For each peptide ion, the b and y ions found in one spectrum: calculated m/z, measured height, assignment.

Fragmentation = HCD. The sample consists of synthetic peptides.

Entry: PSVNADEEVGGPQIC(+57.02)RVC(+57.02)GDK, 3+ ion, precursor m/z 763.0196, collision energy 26
147.113	9	y(1)
185.092	35	b(2)
284.160	14	b(3)
319.161	6	y(3)
398.203	13	b(4)
447.700	5	y(7)^2+
469.241	12	b(5)
479.192	9	y(4)
584.267	4	b(6)
616.797	13	y(10)^2+
645.308	14	y(11)^2+
673.819	27	y(12)^2+
723.353	27	y(13)^2+
787.874	20	y(14)^2+
842.353	7	b(8)
852.396	37	y(15)^2+
894.392	11	y(7)
909.909	61	y(16)^2+
941.421	6	b(9)
945.428	60	y(17)^2+
1002.449	100	y(18)^2+
1007.476	5	y(8)
1051.983	52	y(19)^2+
1070.973	5	b(20)^2+
1095.499	68	y(20)^2+
1232.587	8	y(10)
1280.575	5	b(13)
1289.609	6	y(11)
1346.630	11	y(12)

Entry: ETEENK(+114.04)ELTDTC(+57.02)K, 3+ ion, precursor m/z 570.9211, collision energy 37
147.113	17	y(1)
231.098	14	b(2)
307.143	64	y(2)
408.191	73	y(3)
423.185	3	b(6)^2+
523.218	48	y(4)
554.769	5	y(8)^2+
624.266	100	y(5)
737.350	48	y(6)
845.364	3	b(6)
866.392	26	y(7)
1108.530	5	y(8)
1222.573	3	y(9)

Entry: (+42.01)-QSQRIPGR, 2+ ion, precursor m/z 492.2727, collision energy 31
175.119	54	y(1)
232.140	7	y(2)
258.108	7	b(2)
299.693	4	y(5)^2+
329.193	100	y(3)
363.722	8	y(6)^2+
386.167	2	b(3)
407.238	17	y(7)^2+
442.277	35	y(4)
542.268	32	b(4)
655.352	40	b(5)
809.426	31	b(7)
813.469	3	y(7)